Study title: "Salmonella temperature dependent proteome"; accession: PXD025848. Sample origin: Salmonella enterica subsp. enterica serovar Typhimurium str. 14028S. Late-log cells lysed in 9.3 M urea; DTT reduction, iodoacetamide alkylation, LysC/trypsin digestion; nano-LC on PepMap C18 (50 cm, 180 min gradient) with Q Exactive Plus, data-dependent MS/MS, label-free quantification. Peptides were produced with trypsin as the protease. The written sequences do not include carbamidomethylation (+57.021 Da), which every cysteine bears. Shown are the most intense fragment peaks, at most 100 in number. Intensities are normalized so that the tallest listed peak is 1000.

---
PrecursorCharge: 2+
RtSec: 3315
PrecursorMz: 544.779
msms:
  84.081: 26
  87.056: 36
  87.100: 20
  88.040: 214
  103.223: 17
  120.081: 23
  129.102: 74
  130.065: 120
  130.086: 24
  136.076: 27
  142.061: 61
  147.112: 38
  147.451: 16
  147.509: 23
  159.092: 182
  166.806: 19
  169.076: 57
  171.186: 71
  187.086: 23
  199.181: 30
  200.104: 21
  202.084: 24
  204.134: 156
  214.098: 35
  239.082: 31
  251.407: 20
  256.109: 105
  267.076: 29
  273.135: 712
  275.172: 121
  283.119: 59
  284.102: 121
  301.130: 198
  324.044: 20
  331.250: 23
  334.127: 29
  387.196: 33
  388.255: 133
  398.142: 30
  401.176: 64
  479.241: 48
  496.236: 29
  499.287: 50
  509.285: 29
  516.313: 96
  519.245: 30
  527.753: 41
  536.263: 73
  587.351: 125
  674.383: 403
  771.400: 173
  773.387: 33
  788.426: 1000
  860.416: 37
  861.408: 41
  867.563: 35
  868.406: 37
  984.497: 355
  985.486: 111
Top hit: NWNSAQLAGK (confident)
Mods: none
Elemental formula: C47H73N15O15
Calculated monoisotopic mass: 1087.5411 Da
Bonds covered: 8 of 9
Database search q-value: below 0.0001
Precursor neutral mass: 1087.543 Da
Interpreted peaks:
147.112 → y1
204.134 → y2
275.172 → y3
388.255 → y4
516.313 → y5
587.351 → y6
674.383 → y7
788.426 → y8
301.130 → b2
129.102 → y1-H2O
130.086 → y1-NH3
499.287 → y5-NH3
771.400 → y8-NH3
479.241 → y9-NH3^2+
283.119 → b2-H2O
284.102 → b2-NH3
398.142 → b3-NH3
87.056 → a1
273.135 → a2
536.263 → parent-NH3^2+
200.104 → int(AQ)
202.084 → int(NS)
401.176 → int(NSAQ)
84.081 → immonium K-NH3
159.092 → immonium W